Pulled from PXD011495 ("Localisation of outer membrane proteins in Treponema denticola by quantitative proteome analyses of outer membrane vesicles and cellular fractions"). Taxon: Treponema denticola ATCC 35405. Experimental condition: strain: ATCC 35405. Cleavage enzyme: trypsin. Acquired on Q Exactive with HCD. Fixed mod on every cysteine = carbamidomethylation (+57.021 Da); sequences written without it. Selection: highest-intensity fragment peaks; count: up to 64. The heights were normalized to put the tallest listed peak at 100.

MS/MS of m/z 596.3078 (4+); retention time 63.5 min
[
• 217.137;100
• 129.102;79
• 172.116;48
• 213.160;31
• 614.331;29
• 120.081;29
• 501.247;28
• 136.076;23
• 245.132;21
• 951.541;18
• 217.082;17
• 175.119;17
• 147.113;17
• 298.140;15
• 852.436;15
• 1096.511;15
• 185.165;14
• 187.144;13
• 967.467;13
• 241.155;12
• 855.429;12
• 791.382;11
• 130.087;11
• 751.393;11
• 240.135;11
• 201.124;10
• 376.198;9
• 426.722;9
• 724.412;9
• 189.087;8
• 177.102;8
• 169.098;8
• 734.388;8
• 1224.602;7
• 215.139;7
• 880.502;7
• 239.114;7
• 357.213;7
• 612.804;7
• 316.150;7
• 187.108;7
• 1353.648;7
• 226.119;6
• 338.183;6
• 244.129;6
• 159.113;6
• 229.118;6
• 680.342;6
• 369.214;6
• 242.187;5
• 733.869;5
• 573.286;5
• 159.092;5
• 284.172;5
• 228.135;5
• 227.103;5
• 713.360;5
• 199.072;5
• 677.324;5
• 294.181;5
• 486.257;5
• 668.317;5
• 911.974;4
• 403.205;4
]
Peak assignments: 175.119 y1+, 338.183 y2+, 501.247 y3+, 614.331 y4+, 751.393 y5+, 376.198 y5++, 852.436 y6+, 426.722 y6++, 967.467 y7+, 1096.511 y8+, 1224.602 y9+, 612.804 y9++, 1353.648 y10+, 677.324 y10++, 733.869 y11++, 791.382 y12++, 855.429 y13++, 911.974 y14++, 680.342 y16+++, 713.360 y17+++, 245.132 b2+, 668.317 y10-H2O++, 217.137 a2+, 159.113 internal VS-CO, 169.098 internal VS-H2O, 185.165 internal IV-CO, 187.108 internal VS, 189.087 internal SE-CO, 199.072 internal SE-H2O, 201.124 internal DI-CO, 213.160 internal IV, 217.082 internal SE, 229.118 internal DI, 239.114 internal TH, 242.187 internal IK, 244.129 internal KD, 298.140 internal VSE-H2O, 316.150 internal VSE, 357.213 internal IKD, 486.257 internal EIKD, 136.076 immonium Y
Candidates, best first:
1. MIVSEIKDIEKEDTHIYYR: very high
PTMs: none
Monoisotopic mass: 2381.1937 Da
Share of listed intensity explained: 62%
Cleavages seen: 16 of 18
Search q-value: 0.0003
Precursor neutral mass: 2381.202 Da
Order taken from the database: M1-I2, S4-E5